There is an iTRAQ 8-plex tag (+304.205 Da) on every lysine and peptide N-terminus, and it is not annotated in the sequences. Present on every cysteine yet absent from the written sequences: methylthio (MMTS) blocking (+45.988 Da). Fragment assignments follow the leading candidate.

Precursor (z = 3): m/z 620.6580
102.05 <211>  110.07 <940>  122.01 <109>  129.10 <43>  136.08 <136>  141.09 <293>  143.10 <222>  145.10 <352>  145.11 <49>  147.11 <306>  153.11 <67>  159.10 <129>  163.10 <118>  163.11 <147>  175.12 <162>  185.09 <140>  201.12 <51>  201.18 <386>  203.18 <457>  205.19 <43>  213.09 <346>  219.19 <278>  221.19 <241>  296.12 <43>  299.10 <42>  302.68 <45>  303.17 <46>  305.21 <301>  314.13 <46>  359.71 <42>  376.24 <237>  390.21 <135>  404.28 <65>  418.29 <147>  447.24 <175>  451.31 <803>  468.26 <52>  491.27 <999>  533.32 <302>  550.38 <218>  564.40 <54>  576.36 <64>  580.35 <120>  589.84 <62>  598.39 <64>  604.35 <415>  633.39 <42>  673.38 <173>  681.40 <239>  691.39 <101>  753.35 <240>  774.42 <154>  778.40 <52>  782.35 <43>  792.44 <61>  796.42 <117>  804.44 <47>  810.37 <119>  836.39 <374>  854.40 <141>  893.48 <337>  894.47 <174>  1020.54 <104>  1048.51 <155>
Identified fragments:
451.31  y1
580.35  y2
681.40  y3
796.42  y4
893.48  y5
447.24  y5++
376.24  b1
491.27  b2
604.35  b3
753.35  b4
854.40  b5
778.40  y4-H2O
390.21  y4-NH3++
836.39  b5-H2O
576.36  a3
102.05  Imm-E
Call: ADICTLPDTEK, probability 99%
Modifications: only the fixed ones
Molecular formula: C65[13C]14H134N18[15N]2O26S2
Theoretical neutral mass: 1858.9630 Da
Precursor mass error: -5.8 ppm
Cleavages seen: 10 of 10
Organism: Bos taurus
Termini: one end was not made by the enzyme

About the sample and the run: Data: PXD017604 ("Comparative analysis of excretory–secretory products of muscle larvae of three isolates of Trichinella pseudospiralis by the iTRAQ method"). Biological source: Trichinella pseudospiralis. Peptides were produced with trypsin as the protease. The experiment used Q Exactive as its mass spectrometer.